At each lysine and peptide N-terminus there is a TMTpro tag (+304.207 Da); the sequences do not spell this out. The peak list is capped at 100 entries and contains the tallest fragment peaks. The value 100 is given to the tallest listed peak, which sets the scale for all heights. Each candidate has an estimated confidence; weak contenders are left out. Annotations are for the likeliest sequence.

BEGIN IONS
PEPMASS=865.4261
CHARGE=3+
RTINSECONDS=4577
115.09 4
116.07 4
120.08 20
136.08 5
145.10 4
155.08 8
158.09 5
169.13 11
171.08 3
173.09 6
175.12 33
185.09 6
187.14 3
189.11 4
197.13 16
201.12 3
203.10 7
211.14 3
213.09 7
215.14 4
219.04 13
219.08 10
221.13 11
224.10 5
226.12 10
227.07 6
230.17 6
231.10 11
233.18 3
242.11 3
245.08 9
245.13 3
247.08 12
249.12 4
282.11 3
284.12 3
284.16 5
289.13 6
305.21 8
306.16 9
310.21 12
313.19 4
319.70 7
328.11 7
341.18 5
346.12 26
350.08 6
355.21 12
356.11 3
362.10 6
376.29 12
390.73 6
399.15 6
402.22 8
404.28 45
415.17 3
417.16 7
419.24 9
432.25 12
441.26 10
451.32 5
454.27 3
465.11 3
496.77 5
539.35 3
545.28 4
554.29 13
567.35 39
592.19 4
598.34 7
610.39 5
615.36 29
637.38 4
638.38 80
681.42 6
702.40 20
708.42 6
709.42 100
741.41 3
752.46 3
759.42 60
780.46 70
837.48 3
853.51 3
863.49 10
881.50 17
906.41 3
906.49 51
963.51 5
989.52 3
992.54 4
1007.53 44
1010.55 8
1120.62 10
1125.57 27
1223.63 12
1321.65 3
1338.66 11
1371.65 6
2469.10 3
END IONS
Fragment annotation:
- y1 +R, 175.12
- y2 +M, 306.16
- y3 +L, 419.24
- y5 +PV, 615.36
- y6 +S, 702.40
- y7 +G, 759.42
- y8 +F, 906.49
- y9 +T, 1007.53
- y10 +L, 1120.62
- y11 +C, 1223.63
- y12 +D, 1338.66
- b1 +V, 404.28
- b2 +Y, 567.35
- b3 +A, 638.38
- b4 +A, 709.42
- b5 +A, 780.46
- b6 +T, 881.50
- b7 +E, 1010.55
- b8 +D, 1125.57
- b10 +MD, 1371.65
- y1-NH3, 158.09
- y2-NH3, 289.13
- y3-NH3, 402.22
- y5-NH3, 598.34
- y7-H2O, 741.41
- y9-H2O, 989.52
- b6-H2O, 863.49
- b7-H2O, 992.54
- a1, 376.29
- a2, 539.35
- a3, 610.39
- a4, 681.42
- a5, 752.46
- a6, 853.51
- internal-AT-CO, 145.10
- internal-AT-H2O, 155.08
- internal-PV-CO, 169.13
- internal-AT, 173.09
- internal-SP, 185.09
- internal-LT-CO, 187.14
- internal-PV, 197.13
- internal-TE-CO, 203.10
- internal-TE-H2O, 213.09
- internal-LT, 215.14
- internal-DC, 219.04
- internal-DM-CO, 219.08
- internal-TF-CO, 221.13
- internal-GSP-H2O, 224.10
- internal-ED-H2O, 227.07
- internal-TE, 231.10
- internal-GSP, 242.11
- internal-ED, 245.08
- internal-LM, 245.13
- internal-DM, 247.08
- internal-TF, 249.12
- internal-SPV, 284.16
- internal-PVL, 310.21
- internal-TED-H2O, 328.11
- internal-GSPV, 341.18
- internal-TED, 346.12
- internal-MDC, 350.08
- internal-DMD, 362.10
- internal-ATED, 417.16
- internal-PVLM, 441.26
- internal-DMDC, 465.11
- imm(F), 120.08
- imm(Y), 136.08
- whole tag, 305.21
Top hit: VYAAATEDMDCLTFGSPVLMR 99%
Modified residues: only the fixed ones
Molecular formula: C107[13C]7H181N25[15N]2O35S3
Error: +0.5 ppm
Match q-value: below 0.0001
Protein match: Flap endonuclease 1 (FEN1, P39748)
Species: Homo sapiens
Measured neutral mass: 2593.256 Da
Order not fixed by the main ion series: P17-V18

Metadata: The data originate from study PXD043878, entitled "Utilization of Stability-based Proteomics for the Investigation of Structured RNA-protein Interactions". The sample is from Homo sapiens. Sample details: strain: LNCaP; material: nuclear lysate. Cleavage enzyme: trypsin. Instrument: Orbitrap Exploris 480; fragmentation: HCD.